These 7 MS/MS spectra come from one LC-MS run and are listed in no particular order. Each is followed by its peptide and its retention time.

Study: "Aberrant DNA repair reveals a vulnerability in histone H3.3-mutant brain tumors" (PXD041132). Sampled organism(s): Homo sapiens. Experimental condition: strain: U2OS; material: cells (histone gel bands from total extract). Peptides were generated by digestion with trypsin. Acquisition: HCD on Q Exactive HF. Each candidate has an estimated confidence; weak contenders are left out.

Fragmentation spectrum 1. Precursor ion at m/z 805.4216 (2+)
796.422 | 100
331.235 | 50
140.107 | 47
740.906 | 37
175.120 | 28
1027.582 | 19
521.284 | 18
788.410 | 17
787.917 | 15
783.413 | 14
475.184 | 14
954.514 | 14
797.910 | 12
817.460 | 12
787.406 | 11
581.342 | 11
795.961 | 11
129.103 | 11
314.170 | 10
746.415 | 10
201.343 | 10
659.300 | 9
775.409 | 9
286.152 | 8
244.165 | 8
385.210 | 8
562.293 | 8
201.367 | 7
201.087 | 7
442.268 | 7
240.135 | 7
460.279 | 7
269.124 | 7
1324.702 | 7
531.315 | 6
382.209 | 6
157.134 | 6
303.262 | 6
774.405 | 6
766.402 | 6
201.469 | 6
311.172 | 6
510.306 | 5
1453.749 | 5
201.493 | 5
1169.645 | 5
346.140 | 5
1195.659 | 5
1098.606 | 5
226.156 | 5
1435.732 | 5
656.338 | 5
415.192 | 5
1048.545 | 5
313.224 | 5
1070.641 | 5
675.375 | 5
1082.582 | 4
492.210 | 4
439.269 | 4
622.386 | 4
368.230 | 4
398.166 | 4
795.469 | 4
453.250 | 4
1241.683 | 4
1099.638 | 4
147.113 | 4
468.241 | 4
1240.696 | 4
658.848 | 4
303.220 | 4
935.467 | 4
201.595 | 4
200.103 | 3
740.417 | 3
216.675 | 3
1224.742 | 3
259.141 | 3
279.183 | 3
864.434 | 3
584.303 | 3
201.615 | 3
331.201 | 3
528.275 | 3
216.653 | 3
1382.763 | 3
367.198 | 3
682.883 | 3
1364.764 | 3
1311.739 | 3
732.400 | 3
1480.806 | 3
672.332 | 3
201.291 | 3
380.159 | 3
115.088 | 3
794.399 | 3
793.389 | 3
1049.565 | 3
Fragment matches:
175.120	y1
562.293	y6
675.375	y7
746.415	y8
817.460	y9
954.514	y10
1082.582	y11
1195.659	y12
1324.702	y13
1480.806	y14
740.906	y14 2+
286.152	b2
415.192	b3
528.275	b4
656.338	b5
793.389	b6
864.434	b7
935.467	b8
468.241	b8 2+
1048.545	b9
1435.732	b14
259.141	y2-NH3
732.400	y14-NH3 2+
269.124	b2-NH3
398.166	b3-NH3
658.848	b13-H2O 2+
796.422	precursor-H2O 2+
Best match: ERELQHAALGGTATR 99%
RT (min): 34.7

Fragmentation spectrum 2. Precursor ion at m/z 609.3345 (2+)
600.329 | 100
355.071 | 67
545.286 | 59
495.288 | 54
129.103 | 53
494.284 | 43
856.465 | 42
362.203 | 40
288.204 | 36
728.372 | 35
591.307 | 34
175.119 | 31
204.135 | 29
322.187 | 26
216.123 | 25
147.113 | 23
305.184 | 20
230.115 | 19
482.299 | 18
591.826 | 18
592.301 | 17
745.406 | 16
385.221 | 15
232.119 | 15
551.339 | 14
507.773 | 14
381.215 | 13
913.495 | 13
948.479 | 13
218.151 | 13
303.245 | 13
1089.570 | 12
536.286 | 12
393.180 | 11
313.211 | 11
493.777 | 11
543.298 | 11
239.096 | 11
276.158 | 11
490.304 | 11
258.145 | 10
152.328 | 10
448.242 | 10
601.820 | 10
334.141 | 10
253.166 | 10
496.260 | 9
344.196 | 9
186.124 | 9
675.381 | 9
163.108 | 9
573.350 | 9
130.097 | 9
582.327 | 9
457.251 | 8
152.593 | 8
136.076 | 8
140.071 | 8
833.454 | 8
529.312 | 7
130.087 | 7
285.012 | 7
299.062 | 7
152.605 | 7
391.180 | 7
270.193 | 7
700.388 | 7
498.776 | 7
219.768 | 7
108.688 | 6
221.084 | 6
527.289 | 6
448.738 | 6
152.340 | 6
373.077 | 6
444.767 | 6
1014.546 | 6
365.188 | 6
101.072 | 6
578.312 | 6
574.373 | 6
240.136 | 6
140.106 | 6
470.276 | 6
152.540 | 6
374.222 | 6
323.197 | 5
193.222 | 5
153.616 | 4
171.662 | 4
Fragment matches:
147.113	y1
204.135	y2
305.184	y3
362.203	y4
490.304	y5
675.381	y7
833.454	y9
948.479	y10
270.193	b2
385.221	b3
543.298	b5
728.372	b7
856.465	b8
913.495	b9
457.251	b9 2+
1014.546	b10
507.773	b10 2+
536.286	b11 2+
129.103	y1-H2O
130.087	y1-NH3
186.124	y2-H2O
344.196	y4-H2O
253.166	b2-NH3
448.242	b9-H2O 2+
448.738	b9-NH3 2+
498.776	b10-H2O 2+
600.329	precursor-H2O 2+
101.072	Imm-Q
Best match: IRDSAGQKGTGK 99%
RT (min): 23.5

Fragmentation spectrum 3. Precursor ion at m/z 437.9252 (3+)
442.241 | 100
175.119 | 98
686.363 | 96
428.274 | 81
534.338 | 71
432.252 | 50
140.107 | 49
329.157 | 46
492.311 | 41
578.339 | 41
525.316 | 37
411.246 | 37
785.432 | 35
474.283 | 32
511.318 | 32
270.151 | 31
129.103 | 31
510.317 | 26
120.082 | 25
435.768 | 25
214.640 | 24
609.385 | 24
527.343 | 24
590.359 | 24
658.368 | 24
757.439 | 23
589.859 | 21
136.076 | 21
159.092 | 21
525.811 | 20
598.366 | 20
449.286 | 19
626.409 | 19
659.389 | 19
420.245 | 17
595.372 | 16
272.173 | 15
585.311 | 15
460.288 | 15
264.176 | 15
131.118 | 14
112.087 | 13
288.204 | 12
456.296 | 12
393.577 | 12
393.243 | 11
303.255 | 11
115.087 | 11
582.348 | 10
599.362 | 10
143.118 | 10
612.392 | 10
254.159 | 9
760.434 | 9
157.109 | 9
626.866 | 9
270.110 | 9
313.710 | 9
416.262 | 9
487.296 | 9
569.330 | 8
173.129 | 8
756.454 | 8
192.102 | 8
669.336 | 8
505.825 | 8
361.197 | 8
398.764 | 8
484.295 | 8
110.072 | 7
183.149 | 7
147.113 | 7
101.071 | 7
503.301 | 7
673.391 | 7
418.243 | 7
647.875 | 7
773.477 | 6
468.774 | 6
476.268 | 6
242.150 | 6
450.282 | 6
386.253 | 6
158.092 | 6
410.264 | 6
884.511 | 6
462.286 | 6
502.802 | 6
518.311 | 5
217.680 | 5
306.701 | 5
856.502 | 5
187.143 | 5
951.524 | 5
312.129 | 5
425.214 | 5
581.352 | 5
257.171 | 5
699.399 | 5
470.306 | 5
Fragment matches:
175.119	y1
428.274	y3
214.640	y3 2+
527.343	y4
264.176	y4 2+
626.409	y5
313.710	y5 2+
773.477	y6
435.768	y7 2+
492.311	y8 2+
578.339	y10 2+
329.157	b3
442.241	b4
270.151	b5 2+
686.363	b6
785.432	b7
569.330	b10 2+
157.109	y1-H2O
158.092	y1-NH3
410.264	y3-H2O
411.246	y3-NH3
510.317	y4-NH3
609.385	y5-NH3
756.454	y6-NH3
312.129	b3-NH3
425.214	b4-NH3
669.336	b6-NH3
658.368	a6
757.439	a7
432.252	precursor-NH3 3+
254.159	PR internal
112.087	Imm-R-NH3
120.082	Imm-F
Best match: RGDLPFVVPRR 99%
RT (min): 46.9

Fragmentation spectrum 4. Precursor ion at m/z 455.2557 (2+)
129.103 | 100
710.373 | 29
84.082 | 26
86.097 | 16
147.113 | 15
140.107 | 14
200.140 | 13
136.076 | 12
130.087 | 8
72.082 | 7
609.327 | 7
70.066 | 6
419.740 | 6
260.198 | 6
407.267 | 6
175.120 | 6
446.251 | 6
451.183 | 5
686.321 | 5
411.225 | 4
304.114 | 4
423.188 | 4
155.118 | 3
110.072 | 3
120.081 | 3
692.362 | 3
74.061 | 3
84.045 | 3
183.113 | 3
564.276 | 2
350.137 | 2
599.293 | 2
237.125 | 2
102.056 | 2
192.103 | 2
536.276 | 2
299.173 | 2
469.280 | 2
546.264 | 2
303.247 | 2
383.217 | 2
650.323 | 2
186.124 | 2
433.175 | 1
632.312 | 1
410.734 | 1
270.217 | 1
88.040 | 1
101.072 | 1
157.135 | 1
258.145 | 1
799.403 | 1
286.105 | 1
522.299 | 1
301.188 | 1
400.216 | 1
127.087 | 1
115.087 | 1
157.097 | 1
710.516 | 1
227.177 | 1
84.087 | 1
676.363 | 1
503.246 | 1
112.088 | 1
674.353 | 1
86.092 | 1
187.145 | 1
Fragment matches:
147.113	y1
260.198	y2
407.267	y3
522.299	y4
609.327	y5
710.373	y6
419.740	y7 2+
200.140	b2
301.188	b3
503.246	b5
650.323	b6
129.103	y1-H2O
130.087	y1-NH3
692.362	y6-H2O
410.734	y7-H2O 2+
411.225	y7-NH3 2+
183.113	b2-NH3
632.312	b6-H2O
446.251	precursor-H2O 2+
286.105	TSD-H2O internal
304.114	TSD internal
350.137	SDF internal
451.183	TSDF internal
74.061	Imm-T
84.082	Imm-K-NH3
86.097	Imm-L/I
88.040	Imm-D
120.081	Imm-F
Best match: AKTSDFLK 99%
RT (min): 35.9

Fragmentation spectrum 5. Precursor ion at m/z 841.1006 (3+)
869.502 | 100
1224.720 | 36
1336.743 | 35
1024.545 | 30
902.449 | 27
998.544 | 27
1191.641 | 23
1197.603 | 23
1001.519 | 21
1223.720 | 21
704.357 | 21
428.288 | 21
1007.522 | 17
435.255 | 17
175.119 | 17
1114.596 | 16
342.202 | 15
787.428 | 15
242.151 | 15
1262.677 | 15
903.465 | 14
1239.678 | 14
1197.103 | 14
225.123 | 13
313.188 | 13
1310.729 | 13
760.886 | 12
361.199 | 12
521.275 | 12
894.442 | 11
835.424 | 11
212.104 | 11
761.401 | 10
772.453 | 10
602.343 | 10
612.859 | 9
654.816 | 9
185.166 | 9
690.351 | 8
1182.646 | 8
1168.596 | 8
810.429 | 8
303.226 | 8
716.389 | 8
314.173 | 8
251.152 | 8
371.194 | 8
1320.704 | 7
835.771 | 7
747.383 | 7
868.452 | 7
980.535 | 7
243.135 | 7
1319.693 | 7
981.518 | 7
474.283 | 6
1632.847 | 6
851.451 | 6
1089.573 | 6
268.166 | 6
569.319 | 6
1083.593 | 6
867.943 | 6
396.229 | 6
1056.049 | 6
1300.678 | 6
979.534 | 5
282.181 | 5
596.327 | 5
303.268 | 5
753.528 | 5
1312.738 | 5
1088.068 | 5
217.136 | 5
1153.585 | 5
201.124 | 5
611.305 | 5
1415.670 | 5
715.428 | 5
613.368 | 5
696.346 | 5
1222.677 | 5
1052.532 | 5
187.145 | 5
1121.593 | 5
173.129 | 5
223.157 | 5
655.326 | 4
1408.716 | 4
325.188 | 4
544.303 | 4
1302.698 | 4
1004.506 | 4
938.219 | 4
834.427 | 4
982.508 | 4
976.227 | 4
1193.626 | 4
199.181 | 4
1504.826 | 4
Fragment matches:
175.119	y1
569.319	y5
716.389	y6
787.428	y7
902.449	y8
1001.519	y9
1114.596	y10
1168.596	y20 2+
1197.103	y21 2+
611.305	b10 2+
654.816	b11 2+
704.357	b12 2+
760.886	b13 2+
810.429	b14 2+
867.943	b15 2+
903.465	b16 2+
894.442	b16-H2O 2+
835.424	precursor-NH3 3+
1197.603	y21 2+ iso1
Best match: KGPEFTREFESVLVDAFSHVAR 99%
RT (min): 66.8

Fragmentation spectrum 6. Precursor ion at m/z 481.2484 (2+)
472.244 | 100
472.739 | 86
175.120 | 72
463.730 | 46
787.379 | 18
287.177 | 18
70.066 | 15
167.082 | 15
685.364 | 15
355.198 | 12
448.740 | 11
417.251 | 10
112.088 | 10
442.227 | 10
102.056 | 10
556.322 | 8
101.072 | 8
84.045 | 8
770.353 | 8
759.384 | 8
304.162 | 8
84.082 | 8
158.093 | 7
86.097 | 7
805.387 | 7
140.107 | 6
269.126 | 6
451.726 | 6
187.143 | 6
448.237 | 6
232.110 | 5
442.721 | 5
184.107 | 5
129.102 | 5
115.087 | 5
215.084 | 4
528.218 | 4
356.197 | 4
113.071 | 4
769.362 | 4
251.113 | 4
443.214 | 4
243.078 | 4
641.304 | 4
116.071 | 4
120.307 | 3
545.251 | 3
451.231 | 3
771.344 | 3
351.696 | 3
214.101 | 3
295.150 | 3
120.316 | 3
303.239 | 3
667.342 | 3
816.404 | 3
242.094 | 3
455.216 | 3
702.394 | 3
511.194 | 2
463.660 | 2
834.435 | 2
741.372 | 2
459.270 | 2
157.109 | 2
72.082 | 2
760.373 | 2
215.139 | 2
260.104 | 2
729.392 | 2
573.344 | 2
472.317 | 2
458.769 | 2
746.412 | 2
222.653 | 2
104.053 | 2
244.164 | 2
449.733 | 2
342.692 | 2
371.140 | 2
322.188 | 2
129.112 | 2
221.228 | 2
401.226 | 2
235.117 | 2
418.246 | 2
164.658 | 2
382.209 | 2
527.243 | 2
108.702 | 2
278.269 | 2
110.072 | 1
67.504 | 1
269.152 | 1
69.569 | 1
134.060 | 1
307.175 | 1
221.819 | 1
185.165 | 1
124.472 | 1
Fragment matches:
175.120	y1
304.162	y2
417.251	y3
573.344	y4
287.177	y4 2+
702.394	y5
351.696	y5 2+
260.104	b2
545.251	b4
787.379	b6
157.109	y1-H2O
158.093	y1-NH3
556.322	y4-NH3
685.364	y5-NH3
342.692	y5-H2O 2+
816.404	y6-NH3
242.094	b2-H2O
243.078	b2-NH3
371.140	b3-H2O
527.243	b4-H2O
528.218	b4-NH3
641.304	b5-NH3
769.362	b6-H2O
770.353	b6-NH3
101.072	a1
232.110	a2
759.384	a6
472.244	precursor-H2O 2+
472.739	precursor-NH3 2+
84.045	Imm-E-H2O
86.097	Imm-L/I
102.056	Imm-E
104.053	Imm-M
112.088	Imm-R-NH3
129.112	Imm-R
Best match: QMERLER 90%
RT (min): 30.0

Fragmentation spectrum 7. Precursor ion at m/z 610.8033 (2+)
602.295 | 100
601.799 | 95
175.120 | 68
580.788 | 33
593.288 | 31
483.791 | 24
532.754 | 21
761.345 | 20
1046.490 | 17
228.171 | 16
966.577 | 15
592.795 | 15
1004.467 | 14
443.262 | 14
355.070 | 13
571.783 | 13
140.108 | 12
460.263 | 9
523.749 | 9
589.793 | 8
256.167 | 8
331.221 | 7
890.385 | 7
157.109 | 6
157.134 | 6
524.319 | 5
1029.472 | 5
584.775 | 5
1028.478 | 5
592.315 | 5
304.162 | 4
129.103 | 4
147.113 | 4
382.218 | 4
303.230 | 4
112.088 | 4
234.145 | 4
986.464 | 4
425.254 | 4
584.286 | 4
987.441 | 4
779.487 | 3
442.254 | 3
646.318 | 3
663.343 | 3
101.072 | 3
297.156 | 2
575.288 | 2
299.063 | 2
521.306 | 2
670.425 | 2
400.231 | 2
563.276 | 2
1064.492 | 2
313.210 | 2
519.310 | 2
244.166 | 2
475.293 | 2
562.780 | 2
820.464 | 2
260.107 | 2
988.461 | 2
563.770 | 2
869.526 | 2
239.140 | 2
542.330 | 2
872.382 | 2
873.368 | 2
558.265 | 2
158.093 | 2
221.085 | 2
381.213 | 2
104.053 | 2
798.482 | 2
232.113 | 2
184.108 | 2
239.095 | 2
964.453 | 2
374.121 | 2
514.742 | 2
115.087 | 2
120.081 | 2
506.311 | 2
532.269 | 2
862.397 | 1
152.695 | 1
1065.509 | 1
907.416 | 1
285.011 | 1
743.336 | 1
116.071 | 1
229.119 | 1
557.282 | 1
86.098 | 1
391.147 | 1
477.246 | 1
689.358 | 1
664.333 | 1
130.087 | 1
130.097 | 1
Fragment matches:
175.120	y1
331.221	y2
460.263	y3
575.288	y4
260.107	b2
391.147	b3
646.318	b5
761.345	b6
890.385	b7
1046.490	b8
523.749	b8 2+
157.109	y1-H2O
158.093	y1-NH3
313.210	y2-H2O
442.254	y3-H2O
557.282	y4-H2O
558.265	y4-NH3
374.121	b3-NH3
743.336	b6-H2O
872.382	b7-H2O
873.368	b7-NH3
1028.478	b8-H2O
1029.472	b8-NH3
514.742	b8-H2O 2+
101.072	a1
232.113	a2
862.397	a7
601.799	precursor-H2O 2+
602.295	precursor-NH3 2+
104.053	Imm-M
112.088	Imm-R-NH3
Best match: QMMVRDERR 98%
RT (min): 29.1